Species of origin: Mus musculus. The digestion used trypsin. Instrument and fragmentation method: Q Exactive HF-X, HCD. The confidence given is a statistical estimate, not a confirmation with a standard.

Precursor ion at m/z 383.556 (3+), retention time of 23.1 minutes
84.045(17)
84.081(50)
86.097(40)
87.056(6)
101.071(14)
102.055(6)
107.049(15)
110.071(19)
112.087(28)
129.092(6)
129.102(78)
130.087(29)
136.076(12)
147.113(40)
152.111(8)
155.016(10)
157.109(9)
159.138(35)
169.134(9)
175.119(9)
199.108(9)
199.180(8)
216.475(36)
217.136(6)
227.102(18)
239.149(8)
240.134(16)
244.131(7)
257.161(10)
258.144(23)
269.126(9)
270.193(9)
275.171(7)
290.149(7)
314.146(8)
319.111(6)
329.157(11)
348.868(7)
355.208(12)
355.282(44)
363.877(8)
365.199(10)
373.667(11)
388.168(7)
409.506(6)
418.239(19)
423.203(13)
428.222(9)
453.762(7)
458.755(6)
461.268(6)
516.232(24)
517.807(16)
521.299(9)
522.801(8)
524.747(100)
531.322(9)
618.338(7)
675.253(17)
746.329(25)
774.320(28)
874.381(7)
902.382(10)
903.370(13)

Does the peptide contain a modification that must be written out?
No, there is none to report.

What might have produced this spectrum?
NLRYAIDRK (99%)

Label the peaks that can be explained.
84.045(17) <unknown>
84.081(50) <K-NH3 immonium>
86.097(40) <L/I immonium>
87.056(6) <a1>
101.071(14) <unknown>
102.055(6) <unknown>
107.049(15) <unknown>
110.071(19) <unknown>
112.087(28) <R-NH3 immonium>
129.092(6) <unknown>
129.102(78) <y1-H2O>
130.087(29) <y1-NH3>
136.076(12) <Y immonium>
147.113(40) <y1>
152.111(8) <y2++>
155.016(10) <unknown>
157.109(9) <unknown>
159.138(35) <unknown>
169.134(9) <unknown>
175.119(9) <unknown>
199.108(9) <unknown>
199.180(8) <unknown>
216.475(36) <unknown>
217.136(6) <unknown>
227.102(18) <unknown>
239.149(8) <unknown>
240.134(16) <unknown>
244.131(7) <unknown>
257.161(10) <y4-H2O++>
258.144(23) <unknown>
269.126(9) <unknown>
270.193(9) <unknown>
275.171(7) <unknown>
290.149(7) <unknown>
314.146(8) <unknown>
319.111(6) <unknown>
329.157(11) <unknown>
348.868(7) <unknown>
355.208(12) <unknown>
355.282(44) <unknown>
363.877(8) <unknown>
365.199(10) <unknown>
373.667(11) <unknown>
388.168(7) <unknown>
409.506(6) <unknown>
418.239(19) <y3>
423.203(13) <unknown>
428.222(9) <unknown>
453.762(7) <unknown>
458.755(6) <unknown>
461.268(6) <y7++>
516.232(24) <unknown>
517.807(16) <y8++>
521.299(9) <unknown>
522.801(8) <unknown>
524.747(100) <unknown>
531.322(9) <y4>
618.338(7) <b5>
675.253(17) <unknown>
746.329(25) <unknown>
774.320(28) <unknown>
874.381(7) <unknown>
902.382(10) <unknown>
903.370(13) <unknown>

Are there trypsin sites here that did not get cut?
Yes: after R3 and R8 (2 in all).

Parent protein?
single-stranded DNA cytosine deaminase (Apobec, E2D881), residues 15 to 23 (other genes whose proteins hold it: 1).

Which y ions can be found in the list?
y1, y2, y3, y4, y7 and y8.